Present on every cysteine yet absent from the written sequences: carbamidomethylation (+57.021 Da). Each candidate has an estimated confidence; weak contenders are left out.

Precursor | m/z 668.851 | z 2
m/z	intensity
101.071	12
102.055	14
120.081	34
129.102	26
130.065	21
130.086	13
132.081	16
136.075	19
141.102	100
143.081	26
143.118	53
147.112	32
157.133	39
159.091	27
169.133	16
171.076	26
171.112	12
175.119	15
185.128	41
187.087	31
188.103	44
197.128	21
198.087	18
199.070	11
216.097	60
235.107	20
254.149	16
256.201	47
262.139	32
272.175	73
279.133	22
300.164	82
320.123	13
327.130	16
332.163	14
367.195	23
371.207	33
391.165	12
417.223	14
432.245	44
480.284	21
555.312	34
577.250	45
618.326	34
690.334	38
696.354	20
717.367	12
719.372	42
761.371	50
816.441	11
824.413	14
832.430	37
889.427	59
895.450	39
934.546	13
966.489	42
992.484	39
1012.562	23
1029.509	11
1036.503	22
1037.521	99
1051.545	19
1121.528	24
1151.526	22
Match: LWAAAQSEIGYK, 0.99
Modified residues: none; Chemical formula: C62H93N15O18; Share of listed intensity explained: 26%; Cleavages seen: 8 of 11; Observed mass: 1335.687 Da; Order not shown by the fragments: L1-W2, S7-E8, G10-Y11
Marked peaks: 147.112 is y_1; 367.195 is y_3; 480.284 is y_4; 696.354 is y_6; 824.413 is y_7; 895.450 is y_8; 966.489 is y_9; 1037.521 is y_10; 371.207 is b_3; 129.102 is y_1-H2O; 130.086 is y_1-NH3; 272.175 is a_2; 101.071 is Imm-Q; 102.055 is Imm-E; 136.075 is Imm-Y; 159.091 is Imm-W
Probably co-isolated: NTECLTWGIDK/2 at m/z 668.81, with 216.097 is b_2; 262.139 is y_2; 432.245 is y_4; 618.326 is y_5; 719.372 is y_6; 992.484 is y_8; 1121.528 is y_9

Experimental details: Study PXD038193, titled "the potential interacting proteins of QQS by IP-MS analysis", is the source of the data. The analysed material came from Arabidopsis thaliana. Sample conditions: material: anthers; time: flower stage 12-15; genotype: wild type; extract: anti-FLAG immunoprecipitation. Digested with trypsin. Acquisition: HCD on LTQ.